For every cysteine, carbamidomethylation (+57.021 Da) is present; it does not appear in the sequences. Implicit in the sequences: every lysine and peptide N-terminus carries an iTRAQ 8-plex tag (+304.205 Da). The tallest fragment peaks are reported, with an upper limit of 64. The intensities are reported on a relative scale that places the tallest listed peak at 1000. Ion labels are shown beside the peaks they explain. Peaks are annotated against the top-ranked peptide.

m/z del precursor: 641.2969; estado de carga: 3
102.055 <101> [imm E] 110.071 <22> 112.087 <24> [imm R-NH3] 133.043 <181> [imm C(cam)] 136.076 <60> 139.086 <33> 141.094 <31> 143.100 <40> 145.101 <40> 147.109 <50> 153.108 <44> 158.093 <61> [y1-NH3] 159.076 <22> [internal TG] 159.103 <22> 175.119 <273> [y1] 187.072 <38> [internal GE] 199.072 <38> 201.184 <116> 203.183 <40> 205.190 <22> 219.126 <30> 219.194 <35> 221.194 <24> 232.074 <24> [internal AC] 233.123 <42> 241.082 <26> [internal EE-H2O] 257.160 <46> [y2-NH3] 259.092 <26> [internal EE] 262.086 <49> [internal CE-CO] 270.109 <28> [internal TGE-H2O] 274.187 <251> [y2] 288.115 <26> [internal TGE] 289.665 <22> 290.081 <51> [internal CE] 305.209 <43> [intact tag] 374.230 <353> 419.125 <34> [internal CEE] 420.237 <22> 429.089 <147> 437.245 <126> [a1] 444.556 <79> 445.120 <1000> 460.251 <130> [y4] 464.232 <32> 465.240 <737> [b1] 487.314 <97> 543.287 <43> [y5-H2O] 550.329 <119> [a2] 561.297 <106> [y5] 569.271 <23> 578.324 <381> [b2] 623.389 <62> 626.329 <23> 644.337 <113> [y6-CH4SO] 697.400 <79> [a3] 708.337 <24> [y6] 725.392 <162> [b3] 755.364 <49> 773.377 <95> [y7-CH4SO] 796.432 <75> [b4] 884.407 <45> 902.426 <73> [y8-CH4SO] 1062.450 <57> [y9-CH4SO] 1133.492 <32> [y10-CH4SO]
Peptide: CIFACEEM[Oxidation]TGEVR
Confidence: almost certain, 99%
Formula: C72[13C]7H128N21[15N]O27S3; Calculated monoisotopic mass: 1920.8687 Da; Error: +0.1 ppm; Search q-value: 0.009; From protein: Inhibitor of nuclear factor kappa-B kinase subunit alpha (Chuk, A6JHE8); Stretches of unproven order: C5-E7, G10-E11

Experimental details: The sample comes from Rattus rattus. The sample: material: INS-1E insulinoma cells; strain: INS-1E. The peptides result from digestion with trypsin. Fragment spectra were generated by HCD and measured on LTQ Orbitrap Velos.